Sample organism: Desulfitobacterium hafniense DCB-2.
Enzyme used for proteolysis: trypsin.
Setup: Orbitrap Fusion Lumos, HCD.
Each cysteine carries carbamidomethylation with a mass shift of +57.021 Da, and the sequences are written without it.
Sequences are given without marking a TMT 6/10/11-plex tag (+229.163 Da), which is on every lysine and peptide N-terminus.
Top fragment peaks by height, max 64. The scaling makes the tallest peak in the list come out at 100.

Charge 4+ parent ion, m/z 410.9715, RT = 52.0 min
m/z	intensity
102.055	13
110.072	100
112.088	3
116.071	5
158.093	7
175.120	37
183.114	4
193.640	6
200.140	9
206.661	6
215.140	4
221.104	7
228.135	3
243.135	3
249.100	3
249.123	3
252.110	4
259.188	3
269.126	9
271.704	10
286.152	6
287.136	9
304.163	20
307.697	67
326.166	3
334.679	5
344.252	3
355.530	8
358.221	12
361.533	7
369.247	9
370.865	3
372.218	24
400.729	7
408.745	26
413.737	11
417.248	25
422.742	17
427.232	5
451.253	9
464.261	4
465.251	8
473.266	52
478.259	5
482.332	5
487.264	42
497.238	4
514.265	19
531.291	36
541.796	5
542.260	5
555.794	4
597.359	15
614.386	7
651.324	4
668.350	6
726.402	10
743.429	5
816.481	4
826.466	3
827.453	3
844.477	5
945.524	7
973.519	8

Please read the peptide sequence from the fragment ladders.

The precursor sits at m/z 410.9715 with charge 4+, so the neutral mass is 1639.857 Da.

The y-ion series, read from the C-terminus, with a start of 19.018 (water plus a proton):
y1 175.120: +156.102 = R
y2 304.163: +129.043 = E
y3 417.248: +113.085 = L/I
y4 531.291: +114.043 = N
y5 668.350: +137.059 = H
Gap from the last y ion to MH+: 972.51 = unidentified residues

b ladder (N-terminus first), start = proton (1.007):
b ion 614.386: +613.379 = unidentified residues
b ion 743.429: +129.043 = E
b ion 844.477: +101.048 = T
b ion 973.519: +129.042 = E

The steps fix <gap 613.379>ETEHNLER, where a mass stands for residues that they leave open. L is written for L/I.

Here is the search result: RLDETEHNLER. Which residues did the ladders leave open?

[TMT6plex]-RLD weighs 613.375, for the gap of 613.379.
The peptide's calculated mass is 1639.848 Da.

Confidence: confident, 99%
What each peak is: imm(E) 102.06, imm(H) 110.07, imm(R-NH3) 112.09, y(1)-NH3 158.09, y(1) 175.12, b(1)^2+ 193.64, int. NL-CO 200.14, int. LE-CO 215.14, int. NL 228.14, int. LE 243.14, int. HN 252.11, y(2)-H2O 286.15, y(2)-NH3 287.14, y(2) 304.16, b(3)^2+ 307.70, y(5)-NH3^2+ 326.17, y(5)^2+ 334.68, b(7)^3+ 370.87, b(4)^2+ 372.22, b(5)-H2O^2+ 413.74, y(3) 417.25, b(5)^2+ 422.74, b(6)-H2O^2+ 478.26, b(2)-NH3 482.33, b(6)^2+ 487.26, y(4)-NH3 514.27, y(4) 531.29, b(7)^2+ 555.79, b(3)-NH3 597.36, b(3) 614.39, y(5)-NH3 651.32, y(5) 668.35, b(4)-NH3 726.40, b(4) 743.43, a(5) 816.48, b(5)-H2O 826.47, b(5)-NH3 827.45, b(5) 844.48, a(6) 945.52, b(6) 973.52